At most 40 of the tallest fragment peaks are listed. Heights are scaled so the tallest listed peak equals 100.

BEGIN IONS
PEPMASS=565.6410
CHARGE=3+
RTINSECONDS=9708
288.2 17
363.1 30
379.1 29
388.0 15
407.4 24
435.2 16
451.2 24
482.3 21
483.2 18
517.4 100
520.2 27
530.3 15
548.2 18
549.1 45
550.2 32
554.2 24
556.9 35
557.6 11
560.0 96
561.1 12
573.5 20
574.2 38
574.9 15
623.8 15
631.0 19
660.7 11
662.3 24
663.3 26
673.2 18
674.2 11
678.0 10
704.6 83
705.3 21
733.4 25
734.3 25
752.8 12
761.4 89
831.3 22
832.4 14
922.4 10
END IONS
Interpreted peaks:
| m/z | ion |
|---|---|
| 288.2 | y2 +IR |
| 435.2 | y3 +F |
| 549.1 | y4 +N |
| 662.3 | y5 +L |
| 733.4 | y6 +A |
| 673.2 | b5 |
| 831.3 | b7 +TG |
| 517.4 | b9^2+ +MA |
| 574.2 | b10^2+ +L |
| 631.0 | b11^2+ +N |
| 704.6 | y13^2+ or b12^2+ |
| 832.4 | b7 13C |
Matches:
#1 (+229.16)-GGN(+0.98)TLTGMALNFIR (prob. 0.90)
Modifications: a TMT 6/10/11-plex tag on the N-terminus and deamidation on N3 | Mass error: -0.7 ppm | Explained intensity: 38% | Source protein: Collagen alpha-1(XII) chain (COL12A1, Q99715) | Protein positions: 1273-1286

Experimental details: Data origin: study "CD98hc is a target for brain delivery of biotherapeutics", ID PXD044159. Derived from Homo sapiens. Peptides were generated by digestion with trypsin. Recorded with CID fragmentation (instrument: Orbitrap Fusion). Low-resolution MS/MS; allow 0.5 m/z on fragment masses.